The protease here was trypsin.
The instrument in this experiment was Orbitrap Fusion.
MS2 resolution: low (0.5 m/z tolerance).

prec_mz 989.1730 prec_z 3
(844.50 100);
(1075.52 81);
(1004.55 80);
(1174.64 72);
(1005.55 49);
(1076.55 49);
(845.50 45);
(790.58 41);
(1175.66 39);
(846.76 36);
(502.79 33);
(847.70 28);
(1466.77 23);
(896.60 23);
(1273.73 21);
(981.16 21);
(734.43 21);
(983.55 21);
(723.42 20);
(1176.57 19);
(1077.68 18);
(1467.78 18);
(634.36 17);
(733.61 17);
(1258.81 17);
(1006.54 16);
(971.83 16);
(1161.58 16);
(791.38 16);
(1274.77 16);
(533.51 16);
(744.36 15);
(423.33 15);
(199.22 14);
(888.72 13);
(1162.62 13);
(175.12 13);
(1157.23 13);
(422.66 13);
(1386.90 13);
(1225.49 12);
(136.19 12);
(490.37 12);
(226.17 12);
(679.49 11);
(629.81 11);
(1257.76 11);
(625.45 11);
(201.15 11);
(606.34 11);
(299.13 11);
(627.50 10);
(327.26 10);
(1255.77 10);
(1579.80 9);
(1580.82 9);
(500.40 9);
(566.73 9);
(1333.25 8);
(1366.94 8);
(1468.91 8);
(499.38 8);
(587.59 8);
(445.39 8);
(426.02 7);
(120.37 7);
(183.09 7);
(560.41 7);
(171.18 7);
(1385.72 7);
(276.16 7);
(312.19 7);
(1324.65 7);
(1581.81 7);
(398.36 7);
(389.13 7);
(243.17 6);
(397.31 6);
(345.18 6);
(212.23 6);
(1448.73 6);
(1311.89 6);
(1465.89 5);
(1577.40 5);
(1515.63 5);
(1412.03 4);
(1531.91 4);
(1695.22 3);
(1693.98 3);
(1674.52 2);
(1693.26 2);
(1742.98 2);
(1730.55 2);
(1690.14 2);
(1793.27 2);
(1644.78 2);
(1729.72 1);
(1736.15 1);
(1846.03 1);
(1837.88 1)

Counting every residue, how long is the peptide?
A total of 26 residues.

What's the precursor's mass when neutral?
The m/z less the proton mass (1.00728), all multiplied by 3, is 2964.497 Da.

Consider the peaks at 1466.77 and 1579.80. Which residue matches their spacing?
The separation is 113.03, consistent with leucine or isoleucine (L/I) at residue mass 113.08.

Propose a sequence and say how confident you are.
- YYPTVVDLAQNSDILVVAC(cam)PLTEQTR 99%

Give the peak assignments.
844.50 (y(7)), 1075.52 (y(9)), 1004.55 (y(8)), 1174.64 (y(10)), 1005.55 (y(8) isotope), 1076.55 (y(9) isotope), 845.50 (y(7) isotope), 790.58 (b(14)++), 1175.66 (y(10) isotope), 846.76 (b(15)++), 502.79 (y(8)++), 1466.77 (b(13)), 896.60 (b(16)++), 1273.73 (y(11)), 983.55 (parent-H2O+++), 723.42 (b(6)), 1467.78 (b(13) isotope), 634.36 (y(5)), 1274.77 (y(11) isotope), 175.12 (y(1)), 1386.90 (y(12)), 136.19 (imm Y), 606.34 (b(5)-H2O), 299.13 (a(2)), 327.26 (b(2)), 1255.77 (y(11)-H2O), 1579.80 (b(14)), 1580.82 (b(14) isotope), 276.16 (y(2)), 1448.73 (b(13)-H2O)